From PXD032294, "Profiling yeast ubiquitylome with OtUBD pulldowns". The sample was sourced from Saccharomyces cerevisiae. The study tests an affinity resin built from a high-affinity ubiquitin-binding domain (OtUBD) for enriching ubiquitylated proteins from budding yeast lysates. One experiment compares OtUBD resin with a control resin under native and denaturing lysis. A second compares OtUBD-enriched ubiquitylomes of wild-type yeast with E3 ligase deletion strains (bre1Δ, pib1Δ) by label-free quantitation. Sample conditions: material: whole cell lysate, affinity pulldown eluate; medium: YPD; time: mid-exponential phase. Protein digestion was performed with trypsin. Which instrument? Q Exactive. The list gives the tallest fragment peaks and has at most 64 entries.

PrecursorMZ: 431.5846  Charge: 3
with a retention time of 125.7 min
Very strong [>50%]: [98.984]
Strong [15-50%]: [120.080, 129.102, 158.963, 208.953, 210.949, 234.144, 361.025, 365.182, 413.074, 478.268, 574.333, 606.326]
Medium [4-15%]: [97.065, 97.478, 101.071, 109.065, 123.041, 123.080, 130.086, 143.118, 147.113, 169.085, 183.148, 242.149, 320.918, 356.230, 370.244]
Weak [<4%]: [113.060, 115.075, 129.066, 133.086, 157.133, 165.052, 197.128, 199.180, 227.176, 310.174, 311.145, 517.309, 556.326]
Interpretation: KGIAFGLGAIMSK
Match confidence: near certain
Elemental formula: C59H101N15O15S
Calculated mass: 1291.7322 Da
Bond coverage: 8 of 12
From protein: Proteasome component ECM29 (ECM29, P38737)
Position in protein: 1113-1125
Taxon: Saccharomyces cerevisiae
Annotation: 109.065 -> y2-NH3++ | 120.080 -> immonium F | 129.102 -> y1-H2O | 130.086 -> y1-NH3 | 147.113 -> y1 | 234.144 -> y2 | 242.149 -> internal GIA | 365.182 -> y3 | 370.244 -> b4 | 478.268 -> y4 | 517.309 -> b5 | 556.326 -> b6-H2O | 574.333 -> b6 | 606.326 -> y6